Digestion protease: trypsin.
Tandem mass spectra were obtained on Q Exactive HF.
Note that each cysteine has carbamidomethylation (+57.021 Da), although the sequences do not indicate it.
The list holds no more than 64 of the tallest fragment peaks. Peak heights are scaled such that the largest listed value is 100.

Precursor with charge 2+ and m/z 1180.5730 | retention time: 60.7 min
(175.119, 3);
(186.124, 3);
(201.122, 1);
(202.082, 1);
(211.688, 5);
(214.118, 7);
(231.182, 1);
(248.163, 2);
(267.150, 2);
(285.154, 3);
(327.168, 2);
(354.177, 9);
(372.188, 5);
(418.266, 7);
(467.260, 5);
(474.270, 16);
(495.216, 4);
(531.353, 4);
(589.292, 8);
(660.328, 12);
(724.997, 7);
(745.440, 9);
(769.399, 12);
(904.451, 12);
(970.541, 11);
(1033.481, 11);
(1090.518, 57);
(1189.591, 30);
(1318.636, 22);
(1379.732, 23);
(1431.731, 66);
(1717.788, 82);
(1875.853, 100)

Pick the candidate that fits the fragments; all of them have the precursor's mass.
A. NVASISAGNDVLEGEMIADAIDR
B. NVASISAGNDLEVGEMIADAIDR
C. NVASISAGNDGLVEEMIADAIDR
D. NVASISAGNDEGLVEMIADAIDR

NVASISAGNDLEVGEMIADAIDR, choice B. Matching b and y ions: 13 for A, 15 for B, 12 for C and 12 for D.

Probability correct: 0.99
Ion assignments: 1875.853: y18, 1717.788: y16, 1431.731: y13, 1090.518: y10, 1189.591: y11, 1318.636: y12, 474.270: y4, 660.328: y6, 904.451: y8, 1033.481: y9, 354.177: b4-H2O, 589.292: y5, 214.118: b2, 467.260: b5-H2O, 372.188: b4, 186.124: a2, 285.154: b3, 175.119: y1, 267.150: b3-H2O, 201.122: internal SI